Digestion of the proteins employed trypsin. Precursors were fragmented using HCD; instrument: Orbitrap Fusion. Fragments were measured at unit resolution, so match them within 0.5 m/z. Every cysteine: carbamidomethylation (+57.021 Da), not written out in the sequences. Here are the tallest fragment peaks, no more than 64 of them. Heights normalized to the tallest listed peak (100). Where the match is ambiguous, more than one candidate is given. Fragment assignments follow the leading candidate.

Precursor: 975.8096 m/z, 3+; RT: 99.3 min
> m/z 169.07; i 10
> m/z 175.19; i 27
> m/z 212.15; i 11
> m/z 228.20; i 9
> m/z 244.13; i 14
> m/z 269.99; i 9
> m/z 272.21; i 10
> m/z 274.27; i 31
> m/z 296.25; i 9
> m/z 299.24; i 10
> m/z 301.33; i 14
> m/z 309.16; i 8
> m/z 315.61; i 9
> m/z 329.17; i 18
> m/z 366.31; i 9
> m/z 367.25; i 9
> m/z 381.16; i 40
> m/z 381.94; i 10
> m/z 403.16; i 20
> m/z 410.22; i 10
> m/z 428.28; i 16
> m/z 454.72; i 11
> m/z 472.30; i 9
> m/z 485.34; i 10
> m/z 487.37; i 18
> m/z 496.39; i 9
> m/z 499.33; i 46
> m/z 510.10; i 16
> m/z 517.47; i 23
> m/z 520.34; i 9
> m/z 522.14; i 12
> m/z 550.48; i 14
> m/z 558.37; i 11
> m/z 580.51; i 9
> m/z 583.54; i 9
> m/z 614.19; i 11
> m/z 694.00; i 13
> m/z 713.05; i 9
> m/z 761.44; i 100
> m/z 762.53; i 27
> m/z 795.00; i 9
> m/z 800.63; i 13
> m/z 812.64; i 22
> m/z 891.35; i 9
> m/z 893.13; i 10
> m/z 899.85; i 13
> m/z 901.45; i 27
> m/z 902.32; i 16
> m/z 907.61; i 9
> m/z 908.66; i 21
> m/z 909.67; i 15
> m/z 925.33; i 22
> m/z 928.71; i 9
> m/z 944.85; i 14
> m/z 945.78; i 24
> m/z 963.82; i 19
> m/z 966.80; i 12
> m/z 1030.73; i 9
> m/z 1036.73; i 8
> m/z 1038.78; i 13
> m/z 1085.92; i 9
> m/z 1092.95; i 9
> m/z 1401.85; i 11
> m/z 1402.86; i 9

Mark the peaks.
{"175.19": "y1", "274.27": "y2", "403.16": "y3", "550.48": "y4", "761.44": "y6", "381.16": "y6²⁺", "908.66": "y7", "1036.73": "y8", "1401.85": "y11", "944.85": "y16²⁺", "517.47": "b6", "614.19": "b7", "812.64": "b9", "1038.78": "b11", "945.78": "b19²⁺", "299.24": "b4-H2O", "428.28": "b5-H2O", "499.33": "b6-H2O", "907.61": "b10-H2O", "762.53": "y6 13C", "909.67": "y7 13C", "1402.86": "y11 13C"}

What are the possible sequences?
ASGTEAPVVLLSPACASYDQFPNFEVR (0.99)